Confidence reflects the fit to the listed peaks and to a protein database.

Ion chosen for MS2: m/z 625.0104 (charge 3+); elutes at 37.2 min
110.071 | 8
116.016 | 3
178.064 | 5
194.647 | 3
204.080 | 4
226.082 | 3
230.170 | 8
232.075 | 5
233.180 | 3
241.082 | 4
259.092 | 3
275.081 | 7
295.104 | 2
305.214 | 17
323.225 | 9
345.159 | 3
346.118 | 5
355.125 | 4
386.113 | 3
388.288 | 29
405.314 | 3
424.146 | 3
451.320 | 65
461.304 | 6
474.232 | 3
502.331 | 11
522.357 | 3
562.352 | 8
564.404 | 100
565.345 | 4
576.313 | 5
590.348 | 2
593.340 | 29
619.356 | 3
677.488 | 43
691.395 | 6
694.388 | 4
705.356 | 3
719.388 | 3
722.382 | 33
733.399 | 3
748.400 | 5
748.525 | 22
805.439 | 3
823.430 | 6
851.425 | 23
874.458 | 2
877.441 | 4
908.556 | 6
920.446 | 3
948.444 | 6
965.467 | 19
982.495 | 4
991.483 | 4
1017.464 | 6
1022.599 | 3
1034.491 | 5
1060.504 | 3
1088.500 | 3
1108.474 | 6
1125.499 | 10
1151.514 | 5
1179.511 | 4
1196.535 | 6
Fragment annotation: 451.320: y1 +K[+304.2071] | 564.404: y2 +L | 677.488: y3 +I | 748.525: y4 +A | 908.556: y5 +C[+57.0215] | 1022.599: y6 +N | 593.340: b2 +C[+57.0215]K[+304.2071] | 722.382: b3 +E | 851.425: b4 +E | 965.467: b5 +N | 1125.499: b6 +C[+57.0215] | 1196.535: b7 +A | 705.356: b3-NH3 | 948.444: b5-NH3 | 474.232: b5-H2O^2 | 1108.474: b6-NH3 | 1179.511: b7-NH3 | 565.345: a2 | 694.388: a3 | 823.430: a4 | 204.080: int C[+57.0215]A-CO | 232.075: int C[+57.0215]A | 241.082: int EE-H2O | 259.092: int EE | 275.081: int NC[+57.0215] | 345.159: int C[+57.0215]AI | 346.118: int NC[+57.0215]A | 562.352: int K[+304.2071]E | 691.395: int K[+304.2071]EE | 805.439: int K[+304.2071]EEN | 305.214: cleaved tag
Candidate peptides: {"C[+57.0215]K[+304.2071]EENC[+57.0215]AILK[+304.2071]": "99%"}
Molecular formula: C67[13C]14H139N17[15N]4O24S2; Precursor error: -0.0 ppm; Share of listed intensity explained: 73%; Bonds covered: 8 of 9; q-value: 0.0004; From protein: Thimet oligopeptidase (Thop1, P24155); Position in protein: 248-257; Organism: Rattus norvegicus; Residues the ladder does not order: C1-K2

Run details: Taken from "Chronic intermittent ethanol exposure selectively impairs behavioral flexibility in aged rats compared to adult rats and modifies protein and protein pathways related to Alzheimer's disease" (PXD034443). Species of origin: Rattus norvegicus. The sample: material: hippocampus; time: young adult (8 weeks old at start); tmt mix: ethanol gavage and water gavage rats; fraction: 21. The proteins had been digested by trypsin. The instrument in this experiment was Q Exactive HF.